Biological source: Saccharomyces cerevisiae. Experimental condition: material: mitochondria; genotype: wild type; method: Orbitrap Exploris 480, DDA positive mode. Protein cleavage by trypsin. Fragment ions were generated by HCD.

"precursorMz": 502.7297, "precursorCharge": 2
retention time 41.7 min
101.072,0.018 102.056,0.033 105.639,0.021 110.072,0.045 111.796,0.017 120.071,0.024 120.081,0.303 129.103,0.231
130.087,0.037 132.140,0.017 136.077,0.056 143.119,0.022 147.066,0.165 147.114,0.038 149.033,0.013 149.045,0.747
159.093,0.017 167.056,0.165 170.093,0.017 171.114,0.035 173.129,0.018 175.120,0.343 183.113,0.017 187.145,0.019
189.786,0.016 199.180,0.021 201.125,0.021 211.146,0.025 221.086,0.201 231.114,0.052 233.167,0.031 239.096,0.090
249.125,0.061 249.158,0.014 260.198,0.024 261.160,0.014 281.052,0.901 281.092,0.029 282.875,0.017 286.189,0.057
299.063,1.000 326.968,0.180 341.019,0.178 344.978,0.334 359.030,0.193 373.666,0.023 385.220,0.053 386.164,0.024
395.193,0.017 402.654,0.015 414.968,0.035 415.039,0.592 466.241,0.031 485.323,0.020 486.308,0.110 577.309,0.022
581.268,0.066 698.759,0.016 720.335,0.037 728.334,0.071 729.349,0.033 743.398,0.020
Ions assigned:
175.120 → y1
466.241 → y3
581.268 → y4
728.334 → y5
102.056 → a1
249.125 → a2
101.072 → immonium Q
120.081 → immonium F
136.077 → immonium Y
ID: EFFDQYR
Match confidence: 90%
Modified residues: none
Elemental formula: C47H61N11O14
Cleavages seen: 4 of 6